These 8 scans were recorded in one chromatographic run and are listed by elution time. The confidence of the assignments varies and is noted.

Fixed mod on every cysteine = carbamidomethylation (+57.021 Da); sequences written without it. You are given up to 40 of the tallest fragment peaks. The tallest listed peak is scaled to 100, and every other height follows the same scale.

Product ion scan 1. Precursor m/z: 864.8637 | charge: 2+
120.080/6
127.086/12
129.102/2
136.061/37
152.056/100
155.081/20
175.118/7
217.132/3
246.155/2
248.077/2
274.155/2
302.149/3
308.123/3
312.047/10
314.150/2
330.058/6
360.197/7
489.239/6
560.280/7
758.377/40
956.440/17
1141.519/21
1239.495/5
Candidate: GPFSTGQES[+79.9663]PTAENAR
Probability correct: 99%
Error: -1.4 ppm
Neutral mass: 1727.713 Da
Explained peaks:
ion	m/z
F immonium	120.080
a2	127.086
b2	155.081
y1	175.118
y2	246.155
a3	274.155
b3	302.149
y3	360.197
y4	489.239
y5	560.280
y7	758.377
y9-H3PO4	956.440
y11-H3PO4	1141.519
y11	1239.495

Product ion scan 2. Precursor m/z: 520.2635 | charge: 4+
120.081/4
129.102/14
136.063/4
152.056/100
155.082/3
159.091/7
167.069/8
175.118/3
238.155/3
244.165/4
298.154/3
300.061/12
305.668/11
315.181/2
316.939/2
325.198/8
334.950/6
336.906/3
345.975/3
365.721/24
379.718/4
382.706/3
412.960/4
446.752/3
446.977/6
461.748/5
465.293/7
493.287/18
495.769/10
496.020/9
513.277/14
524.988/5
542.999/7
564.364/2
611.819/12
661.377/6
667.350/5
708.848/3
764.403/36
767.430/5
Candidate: RPAPAVS[+79.9663]PGSWKPGPPGSPR
Probability correct: 98%
Error: -0.5 ppm
Neutral mass: 2077.025 Da
Explained peaks:
ion	m/z
W immonium	159.091
y1	175.118
y6(2+)	305.668
b3	325.198
b8-H3PO4(2+)	379.718
y8(2+)	382.706
y9(2+)	446.752
a5	465.293
b5	493.287
precursor-H3PO4(4+)	495.769
precursor-H3PO4(4+) iso1	496.020
y5	513.277
y12(2+)	611.819
b7-H3PO4	661.377
y7	667.350
y8	764.403

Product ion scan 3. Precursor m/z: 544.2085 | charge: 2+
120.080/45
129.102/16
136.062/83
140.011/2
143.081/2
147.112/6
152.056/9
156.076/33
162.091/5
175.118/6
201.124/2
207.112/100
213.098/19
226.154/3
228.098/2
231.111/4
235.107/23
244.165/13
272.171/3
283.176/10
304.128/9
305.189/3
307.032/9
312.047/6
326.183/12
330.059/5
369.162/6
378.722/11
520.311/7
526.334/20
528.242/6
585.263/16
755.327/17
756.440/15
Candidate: SFS[+79.9663]TGSDLGH
Probability correct: 95%
Could also be: SFST[+79.9663]GSDLGH, 5%
Error: +0.5 ppm
Neutral mass: 1086.402 Da
Explained peaks, assuming the first:
ion	m/z
F immonium	120.080
y1	156.076
a2	207.112
y2	213.098
b2	235.107
b3-H3PO4	304.128
y3	326.183
y5	528.242
y6	585.263
y8-H3PO4	755.327

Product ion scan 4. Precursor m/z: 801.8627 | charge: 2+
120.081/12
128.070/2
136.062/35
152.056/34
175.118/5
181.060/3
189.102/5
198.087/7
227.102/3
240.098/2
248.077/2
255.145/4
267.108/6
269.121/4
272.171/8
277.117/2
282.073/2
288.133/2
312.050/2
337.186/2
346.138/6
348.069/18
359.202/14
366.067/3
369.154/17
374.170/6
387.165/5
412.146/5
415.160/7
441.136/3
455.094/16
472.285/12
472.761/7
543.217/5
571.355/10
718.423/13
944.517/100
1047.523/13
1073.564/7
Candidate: QS[+79.9663]SFEPEFVISPR
Probability correct: 70%
Could also be: QSS[+79.9663]FEPEFVISPR, 30%
Neutral mass: 1601.711 Da
Explained peaks, assuming the first:
ion	m/z
F immonium	120.081
y1	175.118
b2-H3PO4	198.087
int(EP)	227.102
y2-NH3	255.145
y2	272.171
int(FE)	277.117
y3	359.202
b3-NH3	366.067
int(FEP)	374.170
y4	472.285
y8(2+)	472.761
y5	571.355
y6	718.423
y8	944.517
y9	1073.564

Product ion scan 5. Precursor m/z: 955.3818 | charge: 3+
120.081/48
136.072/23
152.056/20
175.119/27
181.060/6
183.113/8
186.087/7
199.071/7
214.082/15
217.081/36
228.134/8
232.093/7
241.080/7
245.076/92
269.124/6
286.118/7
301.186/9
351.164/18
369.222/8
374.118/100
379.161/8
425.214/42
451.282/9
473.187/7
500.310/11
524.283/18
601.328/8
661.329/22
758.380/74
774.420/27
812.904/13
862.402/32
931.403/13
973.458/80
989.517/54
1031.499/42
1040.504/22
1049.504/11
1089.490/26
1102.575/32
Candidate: not identified
Neutral mass: 2863.124 Da

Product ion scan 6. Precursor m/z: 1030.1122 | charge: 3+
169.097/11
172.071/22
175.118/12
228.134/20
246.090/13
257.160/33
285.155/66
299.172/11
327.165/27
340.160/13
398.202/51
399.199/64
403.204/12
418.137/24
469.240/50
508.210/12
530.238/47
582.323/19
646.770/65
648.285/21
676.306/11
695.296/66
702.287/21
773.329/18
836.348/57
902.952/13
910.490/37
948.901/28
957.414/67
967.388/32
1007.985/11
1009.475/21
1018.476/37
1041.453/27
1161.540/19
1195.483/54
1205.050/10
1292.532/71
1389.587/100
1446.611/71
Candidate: [+43.0058]-GAINMGDAFSPAPAGNQGPPPMMGMNMNNR
Probability correct: 90%
Error: -3.0 ppm
Neutral mass: 3087.315 Da
Explained peaks:
ion	m/z
int(PA)	169.097
b2	172.071
y1	175.118
int(IN)	228.134
int(NM)	246.090
a3	257.160
b3	285.155
int(AIN)	299.172
int(PAGN)	340.160
b4	399.199
y3	403.204
int(NMGD)	418.137
b5	530.238
y11(2+)	646.770
y5	648.285
y12(2+)	695.296
b7	702.287
b8	773.329
y7	836.348
y18-NH3(2+)	948.901
y18(2+)	957.414
y8	967.388
y20(2+)	1041.453
y10	1195.483
y11	1292.532
y12	1389.587
y13	1446.611

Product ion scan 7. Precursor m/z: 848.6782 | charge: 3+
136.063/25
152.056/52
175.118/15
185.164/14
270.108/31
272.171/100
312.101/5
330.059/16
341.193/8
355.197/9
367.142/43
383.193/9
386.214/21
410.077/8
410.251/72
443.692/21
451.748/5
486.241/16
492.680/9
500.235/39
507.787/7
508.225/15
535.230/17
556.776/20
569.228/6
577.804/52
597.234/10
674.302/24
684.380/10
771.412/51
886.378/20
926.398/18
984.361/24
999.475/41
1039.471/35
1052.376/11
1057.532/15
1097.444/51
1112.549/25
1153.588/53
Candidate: GRLT[+79.9663]PS[+79.9663]PDIIVLS[+79.9663]DNEASS[+79.9663]PR
Probability correct: 90%
Error: -0.8 ppm
Neutral mass: 2543.013 Da
Explained peaks:
ion	m/z
y1	175.118
y2	272.171
y3-H3PO4	341.193
b4-H3PO4	410.251
b8-H3PO4(2+)	443.692
b8(2+)	492.680
b9-H3PO4(2+)	500.235
b4	508.225
b10-H3PO4(2+)	556.776
y10-H3PO4(2+)	569.228
y5	597.234
b6-H3PO4	674.302
b8-H3PO4	886.378
b8	984.361
b9-H3PO4	999.475
b9	1097.444
b10-H3PO4	1112.549

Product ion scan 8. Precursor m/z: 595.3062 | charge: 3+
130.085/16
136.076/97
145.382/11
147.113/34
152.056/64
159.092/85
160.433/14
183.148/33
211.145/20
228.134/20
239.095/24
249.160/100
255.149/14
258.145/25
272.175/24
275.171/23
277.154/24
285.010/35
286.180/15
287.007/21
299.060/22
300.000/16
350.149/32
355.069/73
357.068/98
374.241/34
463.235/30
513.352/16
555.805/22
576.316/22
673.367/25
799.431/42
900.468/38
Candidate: IYWLPLTDS[+79.9663]QIVQK
Probability correct: 98%
Error: +0.6 ppm
Neutral mass: 1782.897 Da
Explained peaks:
ion	m/z
y1-NH3	130.085
Y immonium	136.076
y1	147.113
W immonium	159.092
int(LP-CO)	183.148
int(LP)	211.145
int(VQ)	228.134
a2	249.160
y2-NH3	258.145
y2	275.171
b2	277.154
int(YW)	350.149
y3	374.241
b3	463.235
y10-H3PO4(2+)	555.805
b4	576.316
b5	673.367
y7-H3PO4	799.431
y8-H3PO4	900.468

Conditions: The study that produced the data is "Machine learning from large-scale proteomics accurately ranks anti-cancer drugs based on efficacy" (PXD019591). Sample species: Homo sapiens. Sample conditions: material: cancer cell line. Proteolysis: trypsin. Measurements were performed with Q Exactive Plus as the instrument.